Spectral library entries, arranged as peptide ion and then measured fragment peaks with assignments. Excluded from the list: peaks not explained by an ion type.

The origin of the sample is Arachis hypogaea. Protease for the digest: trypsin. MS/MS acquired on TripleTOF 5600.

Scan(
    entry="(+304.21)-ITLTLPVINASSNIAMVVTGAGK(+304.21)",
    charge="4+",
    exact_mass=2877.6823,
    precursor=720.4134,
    mz=[169.134,197.128,305.215,418.293,451.319,508.345,519.342,579.381,632.423,636.396,715.466,733.470,737.445,828.536,836.520,846.573,1042.682],
    height=[398,340,358,898,322,553,600,203,338,793,999,614,959,242,251,262,427],
    assignment=["internal PV-28","internal PV","tag ion","b1","y1","y2","b2","y3","b3","y4","b4-18","b4","y5","b5-18","y6","b5","b7"]
)
Certainty: 99%